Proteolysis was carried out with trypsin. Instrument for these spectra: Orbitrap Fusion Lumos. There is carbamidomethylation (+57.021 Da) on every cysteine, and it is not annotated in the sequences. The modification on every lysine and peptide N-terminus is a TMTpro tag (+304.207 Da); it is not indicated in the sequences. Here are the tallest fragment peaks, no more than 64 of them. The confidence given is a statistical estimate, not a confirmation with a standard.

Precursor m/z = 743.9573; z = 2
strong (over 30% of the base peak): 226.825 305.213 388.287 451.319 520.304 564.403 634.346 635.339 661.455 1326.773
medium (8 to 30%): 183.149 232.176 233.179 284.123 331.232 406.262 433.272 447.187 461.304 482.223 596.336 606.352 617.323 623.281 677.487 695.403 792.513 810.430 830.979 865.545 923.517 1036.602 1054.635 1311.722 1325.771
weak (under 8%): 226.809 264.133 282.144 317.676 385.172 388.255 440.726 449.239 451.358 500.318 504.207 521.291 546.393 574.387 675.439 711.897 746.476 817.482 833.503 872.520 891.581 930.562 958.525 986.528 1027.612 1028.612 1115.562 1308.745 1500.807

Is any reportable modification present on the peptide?
No, none.

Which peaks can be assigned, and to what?
451.319  y1
564.403  y2
677.487  y3
792.513  y4
891.581  y5
1054.635  y6
433.272  b1
596.336  b2
695.403  b3
810.430  b4
923.517  b5
1036.602  b6
546.393  y2-H2O
305.213  whole tag

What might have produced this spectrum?
QYVDLLK
ID confidence: 99%
Next best: n/a

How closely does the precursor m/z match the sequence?
theoretical_mz=743.9599; error=-3.5 ppm.

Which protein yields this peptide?
Adventurous gliding motility protein U (Bd0417, Q6MQP3), residues 853 to 859.

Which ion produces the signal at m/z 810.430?
What appears at m/z 810.430 is b4, namely the first 4 residues (QYVD), charge 1+.

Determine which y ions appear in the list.
y1, y2, y3, y4, y5 and y6.